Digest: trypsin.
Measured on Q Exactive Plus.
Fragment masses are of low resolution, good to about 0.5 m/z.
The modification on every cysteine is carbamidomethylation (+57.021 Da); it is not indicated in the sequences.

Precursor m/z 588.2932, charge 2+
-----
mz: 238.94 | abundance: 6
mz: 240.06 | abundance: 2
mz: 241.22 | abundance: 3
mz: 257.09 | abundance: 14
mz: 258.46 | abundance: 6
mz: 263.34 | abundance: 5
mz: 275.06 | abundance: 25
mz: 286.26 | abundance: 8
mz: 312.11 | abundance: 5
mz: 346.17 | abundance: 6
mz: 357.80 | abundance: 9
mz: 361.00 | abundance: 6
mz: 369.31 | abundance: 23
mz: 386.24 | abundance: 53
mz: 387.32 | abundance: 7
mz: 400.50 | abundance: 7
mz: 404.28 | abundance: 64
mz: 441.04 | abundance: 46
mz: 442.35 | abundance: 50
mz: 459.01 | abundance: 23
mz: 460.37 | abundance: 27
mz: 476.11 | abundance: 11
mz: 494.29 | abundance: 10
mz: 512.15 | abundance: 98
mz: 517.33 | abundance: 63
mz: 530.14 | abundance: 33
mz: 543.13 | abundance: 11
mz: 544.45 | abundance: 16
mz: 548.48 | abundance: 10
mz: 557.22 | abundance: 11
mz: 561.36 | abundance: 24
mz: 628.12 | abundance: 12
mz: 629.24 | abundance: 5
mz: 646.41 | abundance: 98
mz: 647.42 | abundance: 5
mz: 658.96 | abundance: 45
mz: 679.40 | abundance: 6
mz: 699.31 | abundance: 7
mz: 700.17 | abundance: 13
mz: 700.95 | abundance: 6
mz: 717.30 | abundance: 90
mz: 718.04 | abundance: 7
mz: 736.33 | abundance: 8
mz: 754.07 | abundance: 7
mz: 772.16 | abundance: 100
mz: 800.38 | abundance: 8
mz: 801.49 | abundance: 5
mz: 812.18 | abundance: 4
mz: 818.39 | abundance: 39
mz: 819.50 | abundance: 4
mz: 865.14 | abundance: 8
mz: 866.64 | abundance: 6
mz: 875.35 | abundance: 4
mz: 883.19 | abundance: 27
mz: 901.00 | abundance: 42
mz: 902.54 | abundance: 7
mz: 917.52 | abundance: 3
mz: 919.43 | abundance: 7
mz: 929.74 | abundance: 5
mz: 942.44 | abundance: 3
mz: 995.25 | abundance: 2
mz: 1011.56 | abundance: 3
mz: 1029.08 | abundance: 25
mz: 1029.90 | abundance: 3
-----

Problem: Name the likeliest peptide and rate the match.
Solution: DEDVAEIKEK
Chance of being right: 0.98
Other contenders: none in contention

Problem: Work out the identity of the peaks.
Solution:
- y3, 404.28
- b4-H2O, 441.04
- b4, 459.01
- b5-H2O, 512.15
- y4, 517.33
- b5, 530.14
- y5, 646.41
- y5+i, 647.42
- b6, 658.96
- y6-H2O, 699.31
- y6, 717.30
- b7, 772.16
- b8-NH3, 883.19

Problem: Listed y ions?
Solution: y3, y4, y5 and y6.

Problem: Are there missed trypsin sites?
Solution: Cleavage did not occur after K8; the total is 1.